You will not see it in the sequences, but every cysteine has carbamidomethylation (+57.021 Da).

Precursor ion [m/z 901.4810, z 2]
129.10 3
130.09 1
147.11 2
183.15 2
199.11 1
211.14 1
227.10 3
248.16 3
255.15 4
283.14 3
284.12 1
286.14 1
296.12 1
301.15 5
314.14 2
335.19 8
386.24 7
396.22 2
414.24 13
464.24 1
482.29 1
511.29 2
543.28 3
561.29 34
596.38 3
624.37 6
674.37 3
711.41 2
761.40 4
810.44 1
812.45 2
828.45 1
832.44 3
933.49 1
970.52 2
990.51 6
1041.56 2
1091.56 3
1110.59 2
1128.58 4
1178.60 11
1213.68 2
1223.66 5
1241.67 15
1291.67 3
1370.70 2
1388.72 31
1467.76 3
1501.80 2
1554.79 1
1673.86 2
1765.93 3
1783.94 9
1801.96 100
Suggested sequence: KGDLPISTGTASLPESTK
Match confidence: very high, 99%
Also possible: n/a
Mass error: +0.3 ppm; Bonds covered: 16 of 17; Organism: Verticillium dahliae; Order not shown by the fragments: G2-D3
Labelled peaks: 1801.96 = p | 561.29 = y5 | 1388.72 = y14 | 1241.67 = b13 | 414.24 = b4 | 1178.60 = y12 | 335.19 = y3 | 386.24 = a4 | 990.51 = y10 | 624.37 = b6 | 1223.66 = b13-H2O | 301.15 = b3 | 761.40 = y7 | 1128.58 = b12 | 129.10 = y1-H2O | 1091.56 = y11 | 283.14 = b3-H2O | 248.16 = y2 | 543.28 = y5-H2O | 832.44 = y8 | 1467.76 = b15 | 596.38 = a6 | 674.37 = y6 | 227.10 = internal-PE | 1291.67 = y13 | 1673.86 = y17 | 1501.80 = y15 | 314.14 = internal-PES | 812.45 = b8 | 147.11 = y1 | 1110.59 = b12-H2O | 1213.68 = a13 | 711.41 = b7 | 970.52 = b10 | 1041.56 = b11 | 396.22 = b4-H2O | 511.29 = b5 | 1370.70 = y14-H2O | 183.15 = internal-LP-CO | 211.14 = internal-LP | 286.14 = internal-GDL | 933.49 = y9 | 464.24 = y4 | 296.12 = internal-PES-H2O | 199.11 = internal-PE-CO | 284.12 = b3-NH3 | 130.09 = y1-NH3 | 1554.79 = b16

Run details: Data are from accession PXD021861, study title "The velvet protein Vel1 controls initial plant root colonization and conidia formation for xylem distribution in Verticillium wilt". The sample material stems from Verticillium dahliae JR2. Experimental condition: strain: JR2; material: mycelium; medium: potato dextrose medium; time: 72 h growth; extract: GFP-Trap affinity pull-down. Proteolysis was carried out with trypsin. MS instrument: Q Exactive HF. Fragment peaks have been charge-reduced to 1+ wherever their charge could be determined.